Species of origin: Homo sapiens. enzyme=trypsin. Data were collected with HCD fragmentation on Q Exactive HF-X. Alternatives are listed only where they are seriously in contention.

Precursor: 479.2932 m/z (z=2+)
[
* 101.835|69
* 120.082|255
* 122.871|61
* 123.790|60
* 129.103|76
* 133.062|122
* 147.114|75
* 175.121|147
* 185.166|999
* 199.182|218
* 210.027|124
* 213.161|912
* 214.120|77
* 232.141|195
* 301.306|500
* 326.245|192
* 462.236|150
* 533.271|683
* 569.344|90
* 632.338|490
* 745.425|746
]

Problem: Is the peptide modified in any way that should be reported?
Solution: Nope.

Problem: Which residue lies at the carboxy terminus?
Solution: Arginine [R].

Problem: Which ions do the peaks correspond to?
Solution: 175.121 -> y1 +R, 232.141 -> y2 +G, 462.236 -> y4 +TE, 533.271 -> y5 +A, 632.338 -> y6 +V, 745.425 -> y7 +L, 213.161 -> b2 +VL, 326.245 -> b3 +L, 185.166 -> a2

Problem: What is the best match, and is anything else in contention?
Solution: VLLVATEGR
Est. probability: 99%
Other candidates: none close

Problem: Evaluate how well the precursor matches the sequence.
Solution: We calculate m/z 479.2900, so the error is +6.6 ppm.

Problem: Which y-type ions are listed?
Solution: y1, y2, y4, y5, y6 and y7.

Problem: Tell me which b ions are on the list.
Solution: b2 and b3.

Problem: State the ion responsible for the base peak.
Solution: m/z 185.166 represents a2, namely the first 2 residues (VL), charge 1+, minus CO.